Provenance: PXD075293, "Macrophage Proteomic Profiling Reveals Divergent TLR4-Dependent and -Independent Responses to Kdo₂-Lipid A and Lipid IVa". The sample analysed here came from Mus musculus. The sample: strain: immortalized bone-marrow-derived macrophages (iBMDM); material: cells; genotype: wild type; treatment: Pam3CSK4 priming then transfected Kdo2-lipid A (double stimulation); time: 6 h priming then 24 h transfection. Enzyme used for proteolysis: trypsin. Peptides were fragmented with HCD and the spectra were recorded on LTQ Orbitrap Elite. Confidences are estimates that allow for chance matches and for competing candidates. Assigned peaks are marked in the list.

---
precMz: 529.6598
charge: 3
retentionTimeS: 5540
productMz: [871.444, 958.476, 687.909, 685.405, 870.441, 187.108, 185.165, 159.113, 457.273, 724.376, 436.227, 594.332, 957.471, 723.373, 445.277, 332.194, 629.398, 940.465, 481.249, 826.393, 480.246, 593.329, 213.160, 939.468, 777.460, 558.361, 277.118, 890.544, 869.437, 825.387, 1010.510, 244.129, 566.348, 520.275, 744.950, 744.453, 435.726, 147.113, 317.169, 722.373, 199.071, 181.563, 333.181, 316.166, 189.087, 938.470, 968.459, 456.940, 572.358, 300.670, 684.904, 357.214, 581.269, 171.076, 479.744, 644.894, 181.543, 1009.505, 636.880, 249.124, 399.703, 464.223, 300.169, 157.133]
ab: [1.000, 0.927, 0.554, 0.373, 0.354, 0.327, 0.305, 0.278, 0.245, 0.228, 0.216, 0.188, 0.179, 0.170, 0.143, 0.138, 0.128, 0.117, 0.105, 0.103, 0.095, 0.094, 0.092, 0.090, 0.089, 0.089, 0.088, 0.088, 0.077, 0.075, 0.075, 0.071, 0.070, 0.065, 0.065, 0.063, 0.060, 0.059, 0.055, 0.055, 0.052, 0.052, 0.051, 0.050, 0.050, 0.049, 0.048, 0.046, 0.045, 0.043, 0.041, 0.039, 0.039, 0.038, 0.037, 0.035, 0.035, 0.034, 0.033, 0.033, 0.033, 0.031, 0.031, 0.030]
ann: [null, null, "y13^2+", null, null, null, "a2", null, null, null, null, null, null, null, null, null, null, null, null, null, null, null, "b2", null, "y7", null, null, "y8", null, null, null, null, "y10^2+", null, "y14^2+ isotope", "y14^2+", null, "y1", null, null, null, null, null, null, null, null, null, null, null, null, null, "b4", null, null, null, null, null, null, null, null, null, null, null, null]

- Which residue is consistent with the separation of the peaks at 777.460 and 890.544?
  For a gap of 113.084, the match is leucine or isoleucine (L/I), with residue mass 113.084.

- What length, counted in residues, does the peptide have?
  Peptide length = 15 residues.

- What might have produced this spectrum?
    VISGVLQLGNIAFKK (confidence 99%)
Another precursor seems to contribute: VSFELFADK (2+, m/z 528.27): 187.108 is b2 | 480.246 is y4 | 593.329 is y5 | 722.373 is y6 | 723.373 is b6 | 869.437 is y7